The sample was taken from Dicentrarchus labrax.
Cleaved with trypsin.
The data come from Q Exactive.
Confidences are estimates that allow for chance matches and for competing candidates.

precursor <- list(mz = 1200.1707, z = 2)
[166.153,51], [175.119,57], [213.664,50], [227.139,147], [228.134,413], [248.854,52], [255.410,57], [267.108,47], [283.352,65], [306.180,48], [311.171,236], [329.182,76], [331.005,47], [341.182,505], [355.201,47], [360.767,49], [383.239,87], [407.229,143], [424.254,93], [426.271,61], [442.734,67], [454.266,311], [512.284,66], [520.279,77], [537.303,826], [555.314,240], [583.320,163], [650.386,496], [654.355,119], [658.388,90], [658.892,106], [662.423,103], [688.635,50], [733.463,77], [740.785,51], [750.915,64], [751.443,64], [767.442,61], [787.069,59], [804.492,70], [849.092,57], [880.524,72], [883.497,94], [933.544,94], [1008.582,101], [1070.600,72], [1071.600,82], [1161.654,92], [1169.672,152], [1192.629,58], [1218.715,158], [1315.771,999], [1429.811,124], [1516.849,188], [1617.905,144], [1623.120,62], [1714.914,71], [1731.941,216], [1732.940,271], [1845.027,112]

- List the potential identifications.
  [Acetyl]-ALNLTINTSNPPLGALLAAEHVK
Match confidence: secure, 99%

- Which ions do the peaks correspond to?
  b_2: 227.14
internal LN: 228.13
internal EH: 267.11
internal NLT-18: 311.17
internal NLT: 329.18
b_3: 341.18
y_3: 383.24
a_4: 426.27
b_4: 454.27
y_4: 512.28
b_5-18: 537.30
b_5: 555.31
y_5: 583.32
b_6-18: 650.39
y_6: 654.36
y_13^2: 658.39
y_13^2 M+1: 658.89
y_7: 767.44
y_8: 880.52
b_8: 883.50
y_9-18: 933.54
y_10: 1008.58
y_12: 1218.72
y_13: 1315.77
y_14: 1429.81
y_15: 1516.85
y_16: 1617.91
y_17-17: 1714.91
y_17: 1731.94
y_17 M+1: 1732.94
y_18: 1845.03

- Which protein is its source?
  Bifunctional glutamate/proline--tRNA ligase (eprs1, A0A8C4NRT5), residues 2 to 24.